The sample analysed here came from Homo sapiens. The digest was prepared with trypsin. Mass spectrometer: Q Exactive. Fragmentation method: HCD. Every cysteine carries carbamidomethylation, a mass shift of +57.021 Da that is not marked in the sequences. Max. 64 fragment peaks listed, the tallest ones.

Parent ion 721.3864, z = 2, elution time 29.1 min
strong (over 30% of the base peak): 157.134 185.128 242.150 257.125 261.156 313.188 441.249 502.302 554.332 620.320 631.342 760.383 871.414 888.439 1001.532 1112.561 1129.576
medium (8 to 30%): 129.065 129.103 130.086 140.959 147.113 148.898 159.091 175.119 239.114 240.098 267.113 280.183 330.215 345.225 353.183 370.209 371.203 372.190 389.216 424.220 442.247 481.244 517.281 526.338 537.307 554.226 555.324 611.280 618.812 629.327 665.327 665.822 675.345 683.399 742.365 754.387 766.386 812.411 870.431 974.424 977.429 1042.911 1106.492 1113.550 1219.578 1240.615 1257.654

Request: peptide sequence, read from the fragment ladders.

With a charge of 2+, the precursor at m/z 721.3864 amounts to 1440.758 Da as a neutral molecule.

The y series is read from the C-terminus and starts from water plus a proton (19.018):
y1 147.113: +128.095 = K
y2 261.156: +114.043 = N
y3 389.216: +128.060 = Q
y4 502.302: +113.086 = L/I
y5 631.342: +129.040 = E
y6 760.383: +129.041 = E
y7 888.439: +128.056 = Q
y8 1001.532: +113.093 = L/I
y9 1129.576: +128.044 = Q
y10 1257.654: +128.078 = Q
Delta (MH+ - last y): 184.11 = a gap consistent with A + L/I

b ladder from the N-terminus, baseline proton = 1.007:
b2 185.128: +184.121 = a gap consistent with A + L/I
b3 313.188: +128.060 = Q
b4 441.249: +128.061 = Q
b5 554.332: +113.083 = L/I

What the steps support is {184.121}QQLQEELQNK; they leave the rest open. L = Leu or Ile.

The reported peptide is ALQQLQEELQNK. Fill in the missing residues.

The gap of 184.121 is AL, calculated 184.121.
Whole peptide: calculated 1440.757 Da, measured 1440.758.

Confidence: almost certain
Matched peaks:
- 129.103: y1-18
- 130.086: y1-17
- 147.113: y1
- 157.134: a2
- 185.128: b2
- 242.150: int LQ
- 257.125: int QQ
- 261.156: y2
- 313.188: b3
- 370.209: int LQQ
- 371.203: y3-18
- 372.190: y3-17
- 389.216: y3
- 424.220: b4-17
- 441.249: b4
- 502.302: y4
- 526.338: a5
- 537.307: b5-17
- 554.332: b5
- 620.320: y10-18^2
- 629.327: y10^2
- 631.342: y5
- 742.365: y6-18
- 760.383: y6
- 870.431: y7-18
- 871.414: y7-17
- 888.439: y7
- 1001.532: y8
- 1112.561: y9-17
- 1129.576: y9
- 1240.615: y10-17
- 1257.654: y10